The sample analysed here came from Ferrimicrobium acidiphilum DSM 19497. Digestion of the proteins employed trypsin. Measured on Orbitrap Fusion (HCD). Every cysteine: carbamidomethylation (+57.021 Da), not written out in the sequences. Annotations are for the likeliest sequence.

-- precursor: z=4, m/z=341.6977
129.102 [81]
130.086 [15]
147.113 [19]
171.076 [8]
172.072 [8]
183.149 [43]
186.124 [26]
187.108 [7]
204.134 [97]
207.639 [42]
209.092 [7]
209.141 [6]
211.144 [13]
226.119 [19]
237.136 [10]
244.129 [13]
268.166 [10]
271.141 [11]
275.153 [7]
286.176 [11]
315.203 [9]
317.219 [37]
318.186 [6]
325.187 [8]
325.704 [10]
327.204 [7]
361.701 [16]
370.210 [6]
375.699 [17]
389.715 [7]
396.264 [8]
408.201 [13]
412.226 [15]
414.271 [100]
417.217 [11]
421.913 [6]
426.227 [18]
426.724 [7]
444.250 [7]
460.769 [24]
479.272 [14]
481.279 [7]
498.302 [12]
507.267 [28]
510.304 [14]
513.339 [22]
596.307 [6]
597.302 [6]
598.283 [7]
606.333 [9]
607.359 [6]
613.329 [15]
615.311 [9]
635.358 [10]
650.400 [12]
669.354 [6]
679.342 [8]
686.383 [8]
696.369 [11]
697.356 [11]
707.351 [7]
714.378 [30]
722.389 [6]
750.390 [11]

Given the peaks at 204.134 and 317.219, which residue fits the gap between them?
For a gap of 113.085, the match is leucine or isoleucine (L/I), with residue mass 113.084.

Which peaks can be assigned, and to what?
129.102 = y1-H2O; 130.086 = y1-NH3; 147.113 = y1; 172.072 = internal-GN; 183.149 = internal-PI-CO; 186.124 = y2-H2O; 187.108 = y2-NH3; 204.134 = y2; 207.639 = y4++; 209.141 = internal-VH-CO; 211.144 = internal-PI; 237.136 = internal-VH; 244.129 = internal-DK; 268.166 = internal-PIG; 271.141 = internal-VGN; 317.219 = y3; 325.704 = y6++; 370.210 = internal-VGNV; 396.264 = y4-H2O; 408.201 = internal-GNVH; 414.271 = y4; 417.217 = b8-H2O++; 426.227 = b8++; 444.250 = b4; 460.769 = y9++; 510.304 = y10++; 513.339 = y5; 597.302 = b6-H2O; 598.283 = b6-NH3; 615.311 = b6; 650.400 = y6; 686.383 = a7; 696.369 = b7-H2O; 697.356 = b7-NH3; 714.378 = b7

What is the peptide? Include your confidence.
TDKVGNVHVPIGK
Estimated confidence: confident, 99%

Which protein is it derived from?
Large ribosomal subunit protein uL1 (rplA, A0A0D8FYQ8), residues 163 to 175.

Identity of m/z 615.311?
Ion: b6. m/z: 615.311. Corresponds to the first 6 residues (TDKVGN), charge 1+.